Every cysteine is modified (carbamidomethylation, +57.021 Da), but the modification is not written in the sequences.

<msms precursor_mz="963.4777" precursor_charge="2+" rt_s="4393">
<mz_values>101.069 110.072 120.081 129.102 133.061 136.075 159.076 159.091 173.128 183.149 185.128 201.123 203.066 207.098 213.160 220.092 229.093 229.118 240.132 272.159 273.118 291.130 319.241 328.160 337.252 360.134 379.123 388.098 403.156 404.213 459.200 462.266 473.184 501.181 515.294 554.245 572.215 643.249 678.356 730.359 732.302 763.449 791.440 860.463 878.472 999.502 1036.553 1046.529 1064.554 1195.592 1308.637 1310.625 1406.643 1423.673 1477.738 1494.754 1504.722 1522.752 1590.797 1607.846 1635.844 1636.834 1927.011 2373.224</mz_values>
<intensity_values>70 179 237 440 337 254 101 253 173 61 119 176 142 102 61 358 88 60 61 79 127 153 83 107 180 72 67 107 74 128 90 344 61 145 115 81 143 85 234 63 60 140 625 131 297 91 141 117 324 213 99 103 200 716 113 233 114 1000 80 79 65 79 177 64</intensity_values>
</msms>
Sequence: TRVSAYISWMNNVIASN
Conf.: 99%
Monoisotopic mass: 1924.9465 Da
Share of listed intensity explained: 66%
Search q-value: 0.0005
Organism: Mus musculus
Annotated peaks: 133.061 -> y1, 136.075 -> Imm-Y, 159.076 -> int. SA, 159.091 -> Imm-W, 173.128 -> int. IS-CO, 185.128 -> int. IA, 201.123 -> int. IS, 203.066 -> y2-NH3, 213.160 -> int. VI, 220.092 -> y2, 229.093 -> int. NN, 272.159 -> int. IAS, 273.118 -> y3-H2O, 291.130 -> y3, 328.160 -> int. NNV, 360.134 -> int. MNN, 404.213 -> y4, 459.200 -> int. MNNV, 515.294 -> b5, 678.356 -> b6, 763.449 -> a7, 791.440 -> b7, 860.463 -> b8-H2O, 878.472 -> b8, 1036.553 -> a9, 1064.554 -> b9, 1195.592 -> b10, 1406.643 -> b12-NH3, 1423.673 -> b12, 1494.754 -> a13, 1522.752 -> b13, 1635.844 -> b14, 1636.834 -> b14 13C

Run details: The sample analysed here came from Mus musculus. Digestion enzyme: none used. Instrument = Q Exactive.